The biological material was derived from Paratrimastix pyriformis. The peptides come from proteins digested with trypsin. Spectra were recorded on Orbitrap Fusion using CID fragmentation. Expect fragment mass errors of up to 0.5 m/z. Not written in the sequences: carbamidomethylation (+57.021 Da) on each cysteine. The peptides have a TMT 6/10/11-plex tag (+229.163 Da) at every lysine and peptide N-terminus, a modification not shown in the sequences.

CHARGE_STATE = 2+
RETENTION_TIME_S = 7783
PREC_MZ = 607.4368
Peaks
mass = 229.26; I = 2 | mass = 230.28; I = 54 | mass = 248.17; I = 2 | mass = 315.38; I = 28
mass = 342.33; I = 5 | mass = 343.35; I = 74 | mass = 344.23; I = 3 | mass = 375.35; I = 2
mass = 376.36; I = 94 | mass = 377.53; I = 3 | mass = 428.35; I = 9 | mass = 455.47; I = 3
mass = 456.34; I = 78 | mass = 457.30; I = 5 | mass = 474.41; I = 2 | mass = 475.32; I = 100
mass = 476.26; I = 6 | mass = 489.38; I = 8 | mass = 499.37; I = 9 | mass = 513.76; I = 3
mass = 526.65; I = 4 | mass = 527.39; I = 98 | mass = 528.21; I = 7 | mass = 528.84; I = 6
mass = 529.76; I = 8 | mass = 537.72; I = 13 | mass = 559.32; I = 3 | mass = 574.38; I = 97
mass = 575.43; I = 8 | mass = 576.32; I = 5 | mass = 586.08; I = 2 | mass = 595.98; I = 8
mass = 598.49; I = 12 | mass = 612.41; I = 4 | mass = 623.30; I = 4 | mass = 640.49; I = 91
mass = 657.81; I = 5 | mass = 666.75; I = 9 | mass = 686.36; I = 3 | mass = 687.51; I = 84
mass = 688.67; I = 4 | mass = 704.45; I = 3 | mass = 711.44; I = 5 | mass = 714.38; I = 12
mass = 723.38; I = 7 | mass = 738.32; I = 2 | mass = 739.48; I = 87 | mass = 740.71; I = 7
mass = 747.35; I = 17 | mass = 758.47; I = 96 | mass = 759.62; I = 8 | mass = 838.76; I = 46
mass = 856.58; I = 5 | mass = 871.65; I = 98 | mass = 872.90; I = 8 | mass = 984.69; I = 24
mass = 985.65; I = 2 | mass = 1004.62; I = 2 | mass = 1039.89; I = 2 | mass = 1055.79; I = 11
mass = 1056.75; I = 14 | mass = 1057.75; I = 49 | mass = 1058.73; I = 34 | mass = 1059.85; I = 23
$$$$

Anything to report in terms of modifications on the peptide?
Negative.

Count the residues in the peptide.
The peptide has 7 residues.

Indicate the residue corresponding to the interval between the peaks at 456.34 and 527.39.
The gap amounts to 71.05; the matching residue is alanine (A) at residue mass 71.04.

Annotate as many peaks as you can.
315.38 [a1]; 343.35 [b1]; 376.36 [y1]; 377.53 [y1 iso1]; 428.35 [a2]; 456.34 [b2]; 475.32 [y2]; 476.26 [y2 iso1]; 499.37 [a3]; 527.39 [b3]; 528.21 [b3 iso1]; 574.38 [y3]; 575.43 [y3 iso1]; 598.49 [p-18^2]; 640.49 [b4]; 687.51 [y4]; 688.67 [y4 iso1]; 739.48 [b5]; 758.47 [y5]; 759.62 [y5 iso1]; 871.65 [y6]

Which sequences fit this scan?
LLALVVK
Probability: 0.99